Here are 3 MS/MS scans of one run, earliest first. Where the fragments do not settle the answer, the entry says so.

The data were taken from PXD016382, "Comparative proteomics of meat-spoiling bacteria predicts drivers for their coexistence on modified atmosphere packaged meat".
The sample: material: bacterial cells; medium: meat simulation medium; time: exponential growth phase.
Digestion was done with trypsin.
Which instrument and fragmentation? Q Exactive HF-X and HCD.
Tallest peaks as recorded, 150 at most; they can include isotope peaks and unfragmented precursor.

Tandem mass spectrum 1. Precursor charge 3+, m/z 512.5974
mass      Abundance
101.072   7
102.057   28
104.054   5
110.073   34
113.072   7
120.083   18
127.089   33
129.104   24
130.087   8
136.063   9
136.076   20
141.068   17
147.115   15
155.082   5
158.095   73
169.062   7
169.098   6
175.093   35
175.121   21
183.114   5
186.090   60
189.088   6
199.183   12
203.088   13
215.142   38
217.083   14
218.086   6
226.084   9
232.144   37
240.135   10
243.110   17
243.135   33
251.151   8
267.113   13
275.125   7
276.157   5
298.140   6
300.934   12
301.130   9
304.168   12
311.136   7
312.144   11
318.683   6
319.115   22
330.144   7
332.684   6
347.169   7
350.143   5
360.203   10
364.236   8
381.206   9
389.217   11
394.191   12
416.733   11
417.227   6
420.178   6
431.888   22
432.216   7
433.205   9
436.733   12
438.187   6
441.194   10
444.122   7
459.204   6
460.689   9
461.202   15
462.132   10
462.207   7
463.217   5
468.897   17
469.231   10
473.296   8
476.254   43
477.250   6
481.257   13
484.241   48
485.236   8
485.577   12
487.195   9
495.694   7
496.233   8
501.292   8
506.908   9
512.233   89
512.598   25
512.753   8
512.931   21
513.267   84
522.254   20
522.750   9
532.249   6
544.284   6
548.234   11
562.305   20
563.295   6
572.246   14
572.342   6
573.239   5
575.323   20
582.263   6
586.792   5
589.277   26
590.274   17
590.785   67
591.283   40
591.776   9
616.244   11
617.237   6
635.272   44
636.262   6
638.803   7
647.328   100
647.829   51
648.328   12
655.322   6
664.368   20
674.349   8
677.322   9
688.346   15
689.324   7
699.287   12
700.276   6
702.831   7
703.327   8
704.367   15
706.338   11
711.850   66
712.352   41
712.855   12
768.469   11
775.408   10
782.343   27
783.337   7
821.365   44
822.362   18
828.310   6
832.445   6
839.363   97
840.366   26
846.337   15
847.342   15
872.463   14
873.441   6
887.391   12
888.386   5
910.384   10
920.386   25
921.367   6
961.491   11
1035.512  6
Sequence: IEIHRPEENGGER [fairly high]
Mass error: +14.0 ppm | Explained intensity: 29% | Cleavages seen: 8 of 12
Fragment matches: y_1 175.121; y_2 304.168; y_5 532.249; y_8 887.391; y_9^2 522.254; y_10^2 590.785; y_10^3 394.191; y_11^2 647.328; y_11^3 431.888; y_12^2 711.850; b_2 243.135; y_1-NH3 158.095; a_2 215.142; precursor^3 512.598; immonium E 102.057; immonium H 110.073; precursor^3 iso1 512.931; y_9^2 iso1 522.750; y_10^2 iso1 591.283; y_11^2 iso1 647.829; y_11^2 iso2 648.328; y_12^2 iso1 712.352; y_12^2 iso2 712.855
Likely co-fragmented peptide: NAGFSDEER, charge 2, m/z 512.73; its peaks: b_2 186.090; b_3 243.110; y_4 548.234; y_5 635.272; y_6 782.343; y_7 839.363

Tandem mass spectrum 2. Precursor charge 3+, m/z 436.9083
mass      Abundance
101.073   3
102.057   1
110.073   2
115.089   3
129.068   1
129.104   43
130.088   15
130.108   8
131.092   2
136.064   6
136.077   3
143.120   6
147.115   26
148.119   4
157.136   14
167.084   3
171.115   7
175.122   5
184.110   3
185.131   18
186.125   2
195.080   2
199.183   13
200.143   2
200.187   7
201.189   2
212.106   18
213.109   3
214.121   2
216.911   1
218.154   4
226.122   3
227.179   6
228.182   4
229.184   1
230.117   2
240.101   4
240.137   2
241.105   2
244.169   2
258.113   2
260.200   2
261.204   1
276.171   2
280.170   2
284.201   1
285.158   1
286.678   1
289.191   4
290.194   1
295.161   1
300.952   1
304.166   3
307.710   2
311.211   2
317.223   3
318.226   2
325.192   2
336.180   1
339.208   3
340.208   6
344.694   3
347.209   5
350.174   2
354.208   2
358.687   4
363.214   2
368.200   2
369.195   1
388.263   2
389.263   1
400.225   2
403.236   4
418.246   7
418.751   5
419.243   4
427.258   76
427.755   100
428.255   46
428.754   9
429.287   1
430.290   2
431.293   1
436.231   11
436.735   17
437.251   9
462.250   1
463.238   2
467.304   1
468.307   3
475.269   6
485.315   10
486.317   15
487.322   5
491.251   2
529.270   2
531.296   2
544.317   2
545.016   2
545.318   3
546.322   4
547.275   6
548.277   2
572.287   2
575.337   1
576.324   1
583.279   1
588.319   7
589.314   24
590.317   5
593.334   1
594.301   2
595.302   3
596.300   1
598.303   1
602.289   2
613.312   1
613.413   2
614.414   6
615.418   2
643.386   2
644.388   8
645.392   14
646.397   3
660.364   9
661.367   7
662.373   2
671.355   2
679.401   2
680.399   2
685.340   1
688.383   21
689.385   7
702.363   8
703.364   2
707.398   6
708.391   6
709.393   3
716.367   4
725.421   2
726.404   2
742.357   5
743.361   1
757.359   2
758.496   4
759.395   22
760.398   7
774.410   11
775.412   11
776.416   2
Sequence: not identified

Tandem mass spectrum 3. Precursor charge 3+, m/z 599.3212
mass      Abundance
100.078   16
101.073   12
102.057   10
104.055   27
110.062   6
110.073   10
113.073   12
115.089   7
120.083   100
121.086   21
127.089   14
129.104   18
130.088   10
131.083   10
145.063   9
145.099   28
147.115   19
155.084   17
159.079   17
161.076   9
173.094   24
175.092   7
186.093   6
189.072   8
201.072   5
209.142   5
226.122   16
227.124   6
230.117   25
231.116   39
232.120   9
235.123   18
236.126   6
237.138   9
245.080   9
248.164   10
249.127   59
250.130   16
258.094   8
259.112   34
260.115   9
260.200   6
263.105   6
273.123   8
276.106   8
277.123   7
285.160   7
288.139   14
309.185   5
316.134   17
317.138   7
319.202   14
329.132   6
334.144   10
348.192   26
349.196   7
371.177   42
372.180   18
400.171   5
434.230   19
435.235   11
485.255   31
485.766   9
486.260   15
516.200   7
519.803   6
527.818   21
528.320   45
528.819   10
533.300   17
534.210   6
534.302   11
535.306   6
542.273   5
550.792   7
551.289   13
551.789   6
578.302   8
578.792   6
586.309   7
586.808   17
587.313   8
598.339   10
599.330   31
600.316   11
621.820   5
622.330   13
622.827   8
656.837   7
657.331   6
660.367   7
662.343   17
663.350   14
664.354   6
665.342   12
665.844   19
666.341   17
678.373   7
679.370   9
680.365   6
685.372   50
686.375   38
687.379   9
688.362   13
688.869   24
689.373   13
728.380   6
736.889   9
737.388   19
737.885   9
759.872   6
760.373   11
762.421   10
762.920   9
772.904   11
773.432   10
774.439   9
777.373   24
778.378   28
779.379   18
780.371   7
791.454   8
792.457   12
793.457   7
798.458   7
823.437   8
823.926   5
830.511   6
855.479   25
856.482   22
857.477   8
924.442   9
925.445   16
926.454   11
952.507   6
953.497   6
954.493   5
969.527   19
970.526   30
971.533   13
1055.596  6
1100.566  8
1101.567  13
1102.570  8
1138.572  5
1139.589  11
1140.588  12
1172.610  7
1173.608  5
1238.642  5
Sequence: SGQFGLVFQKDEELAK [low]
Fragment matches: y_1 147.115; y_11^2 660.367; y_13^2 762.421; b_2 145.063; b_3 273.123; y_1-H2O 129.104; y_1-NH3 130.088; y_12-NH3^2 680.365; immonium Q 101.073; immonium E 102.057; immonium F 120.083; immonium F iso1 121.086; y_13^2 iso1 762.920
Likely co-fragmented peptide: EFGMSAAMNGISLHGGSK, charge 3, m/z 598.62; its peaks: b_2 277.123; b_3 334.144; y_4 348.192; y_5 485.255; y_6 598.339; y_7 685.372; y_8 798.458; y_9 855.479; y_10 969.527; y_11 1100.566